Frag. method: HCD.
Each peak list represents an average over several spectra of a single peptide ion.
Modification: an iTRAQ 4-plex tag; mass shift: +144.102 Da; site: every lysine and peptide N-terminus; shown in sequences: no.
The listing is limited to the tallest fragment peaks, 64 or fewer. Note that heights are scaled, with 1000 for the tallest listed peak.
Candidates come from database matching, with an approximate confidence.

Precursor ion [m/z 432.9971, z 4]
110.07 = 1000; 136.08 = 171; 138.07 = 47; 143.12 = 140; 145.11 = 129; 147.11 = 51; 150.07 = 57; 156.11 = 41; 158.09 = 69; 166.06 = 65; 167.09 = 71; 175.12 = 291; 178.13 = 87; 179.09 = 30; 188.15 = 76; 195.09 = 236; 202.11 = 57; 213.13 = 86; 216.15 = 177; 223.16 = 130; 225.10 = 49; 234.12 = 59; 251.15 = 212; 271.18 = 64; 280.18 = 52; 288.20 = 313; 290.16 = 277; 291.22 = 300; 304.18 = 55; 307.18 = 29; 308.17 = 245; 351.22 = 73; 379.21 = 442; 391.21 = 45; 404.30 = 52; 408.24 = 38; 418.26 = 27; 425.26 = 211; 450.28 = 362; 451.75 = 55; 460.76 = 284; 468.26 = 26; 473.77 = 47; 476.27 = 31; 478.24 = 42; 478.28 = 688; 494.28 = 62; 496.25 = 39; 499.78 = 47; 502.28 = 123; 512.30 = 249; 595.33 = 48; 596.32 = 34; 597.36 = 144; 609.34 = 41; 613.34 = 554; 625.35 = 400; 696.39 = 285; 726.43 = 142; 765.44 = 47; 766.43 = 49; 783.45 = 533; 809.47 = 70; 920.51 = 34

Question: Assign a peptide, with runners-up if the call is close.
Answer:
  AYVFALHGITSHLR, very strong, 99%

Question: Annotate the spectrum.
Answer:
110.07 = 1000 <immonium H>; 136.08 = 171 <immonium Y>; 138.07 = 47 <?>; 143.12 = 140 <?>; 145.11 = 129 <whole tag>; 147.11 = 51 <?>; 150.07 = 57 <?>; 156.11 = 41 <?>; 158.09 = 69 <y1-NH3>; 166.06 = 65 <?>; 167.09 = 71 <internal HG-CO>; 175.12 = 291 <y1>; 178.13 = 87 <?>; 179.09 = 30 <?>; 188.15 = 76 <a1>; 195.09 = 236 <internal HG>; 202.11 = 57 <?>; 213.13 = 86 <y3++>; 216.15 = 177 <b1>; 223.16 = 130 <internal LH-CO>; 225.10 = 49 <internal SH>; 234.12 = 59 <?>; 251.15 = 212 <internal LH>; 271.18 = 64 <y2-NH3>; 280.18 = 52 <?>; 288.20 = 313 <y2>; 290.16 = 277 <?>; 291.22 = 300 <?>; 304.18 = 55 <?>; 307.18 = 29 <y5++>; 308.17 = 245 <internal LHG>; 351.22 = 73 <a2>; 379.21 = 442 <b2>; 391.21 = 45 <?>; 404.30 = 52 <?>; 408.24 = 38 <y3-NH3>; 418.26 = 27 <?>; 425.26 = 211 <y3>; 450.28 = 362 <a3>; 451.75 = 55 <y8-H2O++>; 460.76 = 284 <y8++>; 468.26 = 26 <?>; 473.77 = 47 <b7++>; 476.27 = 31 <?>; 478.24 = 42 <?>; 478.28 = 688 <b3>; 494.28 = 62 <y4-H2O>; 496.25 = 39 <?>; 499.78 = 47 <?>; 502.28 = 123 <b8++>; 512.30 = 249 <y4>; 595.33 = 48 <y5-H2O>; 596.32 = 34 <y5-NH3>; 597.36 = 144 <a4>; 609.34 = 41 <?>; 613.34 = 554 <y5>; 625.35 = 400 <b4>; 696.39 = 285 <b5>; 726.43 = 142 <y6>; 765.44 = 47 <y7-H2O>; 766.43 = 49 <y7-NH3>; 783.45 = 533 <y7>; 809.47 = 70 <b6>; 920.51 = 34 <y8>